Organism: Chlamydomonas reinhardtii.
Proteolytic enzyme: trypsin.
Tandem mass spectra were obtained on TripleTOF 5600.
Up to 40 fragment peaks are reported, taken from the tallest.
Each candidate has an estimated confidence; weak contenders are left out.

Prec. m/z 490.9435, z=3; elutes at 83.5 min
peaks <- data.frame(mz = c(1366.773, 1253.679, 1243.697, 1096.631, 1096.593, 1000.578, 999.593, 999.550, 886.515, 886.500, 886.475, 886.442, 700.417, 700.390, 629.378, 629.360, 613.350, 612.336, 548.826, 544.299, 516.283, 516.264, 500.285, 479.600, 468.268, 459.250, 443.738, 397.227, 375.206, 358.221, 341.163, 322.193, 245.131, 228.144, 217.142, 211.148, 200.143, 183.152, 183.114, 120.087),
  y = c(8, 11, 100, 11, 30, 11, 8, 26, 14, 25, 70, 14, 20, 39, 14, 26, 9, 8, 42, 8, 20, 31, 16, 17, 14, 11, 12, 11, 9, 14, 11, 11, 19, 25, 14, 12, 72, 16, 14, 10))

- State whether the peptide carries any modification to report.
  No modification to report.

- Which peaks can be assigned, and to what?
  200.143 -> a2; 245.131 -> int FP; 322.193 -> y2; 375.206 -> b3; 397.227 -> int PIW; 443.738 -> y7²⁺; 459.250 -> y3; 468.268 -> int PIWA; 500.285 -> y8²⁺; 516.264 -> y4; 544.299 -> int FPIW; 612.336 -> y5-NH3; 629.360 -> y5; 700.390 -> y6; 886.475 -> y7; 999.550 -> y8; 1096.593 -> y9; 1243.697 -> y10

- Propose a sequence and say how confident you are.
  * NIFPIWALGHFR (99%)